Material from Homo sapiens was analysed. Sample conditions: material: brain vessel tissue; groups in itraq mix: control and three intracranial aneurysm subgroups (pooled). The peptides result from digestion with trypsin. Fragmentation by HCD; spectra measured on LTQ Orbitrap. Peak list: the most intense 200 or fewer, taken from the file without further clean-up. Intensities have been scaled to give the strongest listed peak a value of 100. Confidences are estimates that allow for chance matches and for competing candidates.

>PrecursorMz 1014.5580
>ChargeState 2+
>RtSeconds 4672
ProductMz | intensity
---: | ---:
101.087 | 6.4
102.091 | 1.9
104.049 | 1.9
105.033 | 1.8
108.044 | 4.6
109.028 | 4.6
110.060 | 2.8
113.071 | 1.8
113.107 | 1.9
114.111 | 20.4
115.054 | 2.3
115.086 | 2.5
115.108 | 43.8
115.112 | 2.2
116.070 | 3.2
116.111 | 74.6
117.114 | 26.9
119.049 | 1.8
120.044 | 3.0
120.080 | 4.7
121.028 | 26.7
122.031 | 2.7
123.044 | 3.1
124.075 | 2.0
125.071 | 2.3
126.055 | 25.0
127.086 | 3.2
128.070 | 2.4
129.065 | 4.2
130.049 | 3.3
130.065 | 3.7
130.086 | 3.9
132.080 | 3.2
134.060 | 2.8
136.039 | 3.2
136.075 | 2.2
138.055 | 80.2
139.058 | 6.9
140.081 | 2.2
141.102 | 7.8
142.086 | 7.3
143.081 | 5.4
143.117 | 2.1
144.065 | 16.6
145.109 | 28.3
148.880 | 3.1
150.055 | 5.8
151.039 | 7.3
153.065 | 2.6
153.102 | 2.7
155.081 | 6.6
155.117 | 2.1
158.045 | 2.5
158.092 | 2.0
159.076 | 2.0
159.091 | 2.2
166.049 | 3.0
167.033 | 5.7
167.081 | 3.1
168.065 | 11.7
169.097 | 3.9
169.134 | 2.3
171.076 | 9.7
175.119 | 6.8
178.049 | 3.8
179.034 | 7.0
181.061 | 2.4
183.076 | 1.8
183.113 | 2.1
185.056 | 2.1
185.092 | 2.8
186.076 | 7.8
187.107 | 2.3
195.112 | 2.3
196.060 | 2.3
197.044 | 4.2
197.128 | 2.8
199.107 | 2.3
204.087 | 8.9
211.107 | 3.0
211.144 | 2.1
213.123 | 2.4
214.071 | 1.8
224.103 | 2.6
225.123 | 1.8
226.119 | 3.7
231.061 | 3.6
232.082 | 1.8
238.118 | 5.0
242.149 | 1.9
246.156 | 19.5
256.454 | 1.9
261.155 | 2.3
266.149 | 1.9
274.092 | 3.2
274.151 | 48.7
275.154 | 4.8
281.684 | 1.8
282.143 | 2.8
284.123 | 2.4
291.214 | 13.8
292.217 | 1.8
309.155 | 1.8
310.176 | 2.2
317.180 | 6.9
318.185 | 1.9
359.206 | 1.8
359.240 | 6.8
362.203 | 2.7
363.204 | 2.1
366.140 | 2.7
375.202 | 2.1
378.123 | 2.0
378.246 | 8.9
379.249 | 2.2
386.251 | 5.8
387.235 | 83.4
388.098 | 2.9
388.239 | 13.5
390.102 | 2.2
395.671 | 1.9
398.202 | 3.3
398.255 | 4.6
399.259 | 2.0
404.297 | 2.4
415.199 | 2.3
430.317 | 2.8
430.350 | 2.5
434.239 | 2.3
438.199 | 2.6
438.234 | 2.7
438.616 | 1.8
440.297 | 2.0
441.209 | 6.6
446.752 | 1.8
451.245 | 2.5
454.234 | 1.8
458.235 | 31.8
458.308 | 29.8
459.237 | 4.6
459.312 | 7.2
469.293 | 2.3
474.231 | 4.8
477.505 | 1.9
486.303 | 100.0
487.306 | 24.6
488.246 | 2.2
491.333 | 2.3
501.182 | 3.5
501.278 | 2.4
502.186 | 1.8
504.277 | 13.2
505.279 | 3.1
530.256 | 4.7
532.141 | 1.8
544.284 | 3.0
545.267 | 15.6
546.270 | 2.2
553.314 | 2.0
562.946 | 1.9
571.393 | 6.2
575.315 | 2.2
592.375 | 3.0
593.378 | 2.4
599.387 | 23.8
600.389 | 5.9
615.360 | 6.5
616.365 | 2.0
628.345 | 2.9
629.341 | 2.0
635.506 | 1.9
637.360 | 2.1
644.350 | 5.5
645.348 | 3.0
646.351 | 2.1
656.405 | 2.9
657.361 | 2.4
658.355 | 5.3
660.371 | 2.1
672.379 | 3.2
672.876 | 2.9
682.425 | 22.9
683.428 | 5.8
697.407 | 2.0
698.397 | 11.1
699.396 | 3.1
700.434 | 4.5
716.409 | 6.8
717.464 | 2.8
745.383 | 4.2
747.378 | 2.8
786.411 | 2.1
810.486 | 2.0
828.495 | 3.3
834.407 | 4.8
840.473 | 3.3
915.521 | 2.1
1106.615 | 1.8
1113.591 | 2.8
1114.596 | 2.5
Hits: {"(+144.10)-EIVLTQSPGTLSLSPGER": "very strong"}
Molecular formula: C85[13C]3H150N23[15N]O30
Precursor mass error: -0.3 ppm
Backbone bonds with an ion: 12 of 17
From protein: Immunoglobulin kappa variable 3-20 (IGKV3-20, P01619)
Organism: Homo sapiens
Neutral mass: 2027.101 Da
Order not shown by the fragments: P8-L11, P15-E17
Annotated peaks: 175.12 y1, 458.24 y4, 545.27 y5, 658.36 y6, 745.38 y7, 1113.59 y11, 274.15 b1, 387.24 b2, 486.30 b3, 599.39 b4, 700.43 b5, 828.50 b6, 915.52 b7, 158.09 y1-17, 441.21 y4-17, 682.43 b5-18, 810.49 b6-18, 246.16 a1, 359.24 a2, 458.31 a3, 571.39 a4, 127.09 internal PG-28, 155.08 internal PG, 159.08 internal GT, 167.08 internal SP-18, 185.09 internal SP, 284.12 internal PGE, 145.11 cleaved tag, 114.11 reporter, 115.11 reporter, 115.11 reporter, 116.11 reporter, 117.11 reporter, 275.15 b1 13C, 388.24 b2 13C, 459.24 y4 13C, 459.31 a3 13C, 487.31 b3 13C, 546.27 y5 13C, 600.39 b4 13C, 683.43 b5-18 13C, 1114.60 y11 13C